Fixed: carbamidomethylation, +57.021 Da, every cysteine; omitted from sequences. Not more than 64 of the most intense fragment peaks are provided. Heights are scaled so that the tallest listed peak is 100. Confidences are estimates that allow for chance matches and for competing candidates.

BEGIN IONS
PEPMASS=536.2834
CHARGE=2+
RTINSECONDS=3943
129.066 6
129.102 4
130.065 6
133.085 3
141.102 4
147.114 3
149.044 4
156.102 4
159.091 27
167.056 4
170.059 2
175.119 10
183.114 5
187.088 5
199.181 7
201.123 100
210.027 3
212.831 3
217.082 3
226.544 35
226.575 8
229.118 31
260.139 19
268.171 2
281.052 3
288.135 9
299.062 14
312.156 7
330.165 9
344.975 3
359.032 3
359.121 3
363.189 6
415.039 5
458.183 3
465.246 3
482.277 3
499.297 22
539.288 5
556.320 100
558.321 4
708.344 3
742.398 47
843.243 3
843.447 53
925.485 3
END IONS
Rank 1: DITWGPNLR - 0.99
Modifications: none; Formula: C48H74N14O14; Monoisotopic mass: 1070.5509 Da; Share of listed intensity explained: 73%; Backbone bonds with an ion: 5 of 8; Protein: Amino acid/amide ABC transporter substrate-binding protein, HAAT family (Ferpe_0633, H9UB69); Protein positions: 353-361; Organism: Fervidobacterium pennivorans; Stretches of unproven order: D1-I2, P6-L8
Marked peaks: 159.091: imm(W), 175.119: y1, 201.123: a2, 229.118: b2, 260.139: int TW-CO, 288.135: int TW, 312.156: b3-H2O, 330.165: b3, 363.189: y6-NH3²⁺, 499.297: y4, 539.288: y5-NH3, 556.320: y5, 742.398: y6, 843.447: y7

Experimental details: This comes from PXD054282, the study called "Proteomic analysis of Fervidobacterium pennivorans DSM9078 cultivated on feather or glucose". The sample analysed here came from Fervidobacterium pennivorans DSM 9078. Recorded for this sample: strain: DSM 9078; genome: CP003260. The protease used was trypsin. Mass spectrometer used: Orbitrap Exploris 480.